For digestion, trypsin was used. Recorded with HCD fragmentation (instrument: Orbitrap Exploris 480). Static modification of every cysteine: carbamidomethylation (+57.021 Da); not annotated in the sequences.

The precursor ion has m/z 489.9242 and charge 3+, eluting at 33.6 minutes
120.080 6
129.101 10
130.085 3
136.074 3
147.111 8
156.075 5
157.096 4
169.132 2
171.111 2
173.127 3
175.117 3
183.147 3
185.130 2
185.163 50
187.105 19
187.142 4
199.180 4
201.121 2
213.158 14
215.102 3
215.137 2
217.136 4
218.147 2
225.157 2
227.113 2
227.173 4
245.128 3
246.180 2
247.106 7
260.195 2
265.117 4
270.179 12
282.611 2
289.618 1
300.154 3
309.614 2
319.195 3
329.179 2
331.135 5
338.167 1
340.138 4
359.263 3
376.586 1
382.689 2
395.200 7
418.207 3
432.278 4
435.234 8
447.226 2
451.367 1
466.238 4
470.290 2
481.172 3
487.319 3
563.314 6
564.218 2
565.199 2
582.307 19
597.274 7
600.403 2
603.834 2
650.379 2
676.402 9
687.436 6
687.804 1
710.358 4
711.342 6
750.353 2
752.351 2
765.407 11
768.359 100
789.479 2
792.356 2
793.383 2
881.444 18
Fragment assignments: y1 147.111 | y2 218.147 | y3 319.195 | y4 432.278 | y5 563.314 | y6 676.402 | y7 789.479 | b5 481.172 | b7++ 340.138 | b8 792.356 | y1-H2O 129.101 | y1-NH3 130.085 | y2-NH3 201.121 | b6-NH3 565.199 | b6-H2O++ 282.611 | b7-H2O++ 331.135
Sequences that fit:
* GGHDNTPIIMLTAK - 90%
Modified residues: none
Chemical formula: C63H106N18O20S
Precursor error: -3.0 ppm
Matched intensity: 14%
Backbone bonds with an ion: 8 of 13
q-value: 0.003
Measured neutral mass: 1466.751 Da
Order not shown by the fragments: G1-N5, T6-P7